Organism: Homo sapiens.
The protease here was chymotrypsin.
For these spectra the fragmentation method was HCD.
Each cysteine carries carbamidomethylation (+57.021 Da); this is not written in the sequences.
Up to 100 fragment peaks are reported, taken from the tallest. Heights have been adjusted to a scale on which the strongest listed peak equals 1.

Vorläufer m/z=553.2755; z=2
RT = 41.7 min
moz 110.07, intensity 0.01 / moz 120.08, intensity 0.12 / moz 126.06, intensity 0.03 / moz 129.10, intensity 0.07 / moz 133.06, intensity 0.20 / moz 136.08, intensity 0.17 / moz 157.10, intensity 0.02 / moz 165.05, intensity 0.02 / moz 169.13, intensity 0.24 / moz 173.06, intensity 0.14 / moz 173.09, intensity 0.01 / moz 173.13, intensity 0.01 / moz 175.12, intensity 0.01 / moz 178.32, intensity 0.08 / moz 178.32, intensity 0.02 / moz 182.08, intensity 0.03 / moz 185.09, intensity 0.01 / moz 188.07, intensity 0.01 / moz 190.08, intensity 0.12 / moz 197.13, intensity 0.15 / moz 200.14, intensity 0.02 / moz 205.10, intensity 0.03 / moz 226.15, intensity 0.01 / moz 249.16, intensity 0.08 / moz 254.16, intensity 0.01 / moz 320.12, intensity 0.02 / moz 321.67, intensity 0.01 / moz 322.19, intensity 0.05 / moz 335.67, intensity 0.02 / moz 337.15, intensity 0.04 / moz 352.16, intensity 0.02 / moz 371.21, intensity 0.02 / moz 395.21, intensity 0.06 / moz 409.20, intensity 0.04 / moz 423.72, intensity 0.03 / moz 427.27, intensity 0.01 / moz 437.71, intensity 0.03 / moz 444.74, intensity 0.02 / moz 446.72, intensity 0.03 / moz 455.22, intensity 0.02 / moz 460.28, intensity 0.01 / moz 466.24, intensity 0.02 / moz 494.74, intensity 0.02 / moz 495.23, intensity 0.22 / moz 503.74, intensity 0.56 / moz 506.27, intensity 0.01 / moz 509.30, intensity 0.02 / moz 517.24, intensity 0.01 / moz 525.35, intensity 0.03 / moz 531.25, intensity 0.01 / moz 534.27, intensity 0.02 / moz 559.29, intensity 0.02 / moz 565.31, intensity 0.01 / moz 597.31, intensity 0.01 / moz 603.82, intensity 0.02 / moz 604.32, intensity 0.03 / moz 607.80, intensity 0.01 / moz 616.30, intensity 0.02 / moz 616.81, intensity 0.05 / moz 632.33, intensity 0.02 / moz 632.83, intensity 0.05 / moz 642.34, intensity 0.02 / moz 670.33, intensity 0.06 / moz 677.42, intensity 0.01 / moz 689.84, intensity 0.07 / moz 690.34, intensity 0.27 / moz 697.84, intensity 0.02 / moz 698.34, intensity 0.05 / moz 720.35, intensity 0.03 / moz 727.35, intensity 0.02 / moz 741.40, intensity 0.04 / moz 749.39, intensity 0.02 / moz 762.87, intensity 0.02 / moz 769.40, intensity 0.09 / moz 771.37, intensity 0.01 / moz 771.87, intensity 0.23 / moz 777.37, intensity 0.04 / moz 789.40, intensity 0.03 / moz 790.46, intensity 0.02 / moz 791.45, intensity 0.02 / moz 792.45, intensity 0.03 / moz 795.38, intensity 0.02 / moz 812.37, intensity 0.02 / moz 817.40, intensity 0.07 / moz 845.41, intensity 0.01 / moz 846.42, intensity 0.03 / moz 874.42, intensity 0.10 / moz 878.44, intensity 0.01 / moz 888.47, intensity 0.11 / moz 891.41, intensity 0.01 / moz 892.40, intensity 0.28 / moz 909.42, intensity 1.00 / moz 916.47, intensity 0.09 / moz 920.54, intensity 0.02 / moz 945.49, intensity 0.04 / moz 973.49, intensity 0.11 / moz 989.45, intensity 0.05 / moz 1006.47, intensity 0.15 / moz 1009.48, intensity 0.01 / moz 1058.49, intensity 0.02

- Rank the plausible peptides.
  VPPRDGFFGN
Certainty: 99%

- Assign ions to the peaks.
  imm. F (120.08) | y1 (133.06) | a2 (169.13) | y2-17 (173.06) | y2 (190.08) | b2 (197.13) | int(GF) (205.10) | int(PR) (254.16) | y3-17 (320.12) | y3 (337.15) | y8(2+) (455.22) | int(PPRD) (466.24) | y9-18(2+) (494.74) | y9-17(2+) (495.23) | y9(2+) (503.74) | b5 (565.31) | b6-18 (604.32) | int(PPRDGF) (670.33) | int(PRDGFF) (720.35) | a7 (741.40) | b7 (769.40) | y7 (812.37) | a8 (888.47) | y8-18 (891.41) | y8-17 (892.40) | y8 (909.42) | b8 (916.47) | a9 (945.49) | b9 (973.49) | y9-17 (989.45) | y9 (1006.47)